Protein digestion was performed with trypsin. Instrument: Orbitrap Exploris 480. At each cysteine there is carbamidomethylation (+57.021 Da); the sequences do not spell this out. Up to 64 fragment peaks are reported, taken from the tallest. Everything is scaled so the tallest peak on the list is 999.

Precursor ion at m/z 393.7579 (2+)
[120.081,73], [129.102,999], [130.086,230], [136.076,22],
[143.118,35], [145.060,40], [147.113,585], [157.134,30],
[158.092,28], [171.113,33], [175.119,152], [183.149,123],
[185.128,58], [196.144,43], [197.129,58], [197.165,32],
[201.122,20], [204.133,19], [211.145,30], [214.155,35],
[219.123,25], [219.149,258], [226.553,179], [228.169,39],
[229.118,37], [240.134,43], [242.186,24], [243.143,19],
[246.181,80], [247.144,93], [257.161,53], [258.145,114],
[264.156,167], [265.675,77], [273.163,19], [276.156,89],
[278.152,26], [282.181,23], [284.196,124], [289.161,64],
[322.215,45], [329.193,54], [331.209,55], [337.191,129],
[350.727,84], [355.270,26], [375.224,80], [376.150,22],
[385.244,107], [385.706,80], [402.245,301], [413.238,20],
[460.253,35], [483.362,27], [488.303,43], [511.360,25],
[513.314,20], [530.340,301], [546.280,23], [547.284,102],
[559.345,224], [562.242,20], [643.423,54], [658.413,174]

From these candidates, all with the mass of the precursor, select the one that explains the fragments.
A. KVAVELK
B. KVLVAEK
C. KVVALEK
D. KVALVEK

D, namely KVALVEK. Tally of matched b and y ions: 5 for A, 6 for B, 6 for C and 8 for D.

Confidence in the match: 0.99
Annotated peaks: 129.10 (y1-H2O) | 130.09 (y1-NH3) | 147.11 (y1) | 211.15 (b2-NH3) | 228.17 (b2) | 258.15 (y2-H2O) | 276.16 (y2) | 282.18 (b3-NH3) | 284.20 (internal VAL) | 375.22 (y3) | 385.24 (p-NH3^2) | 413.24 (internal ALVE) | 483.36 (a5) | 488.30 (y4) | 511.36 (b5) | 559.35 (y5) | 658.41 (y6)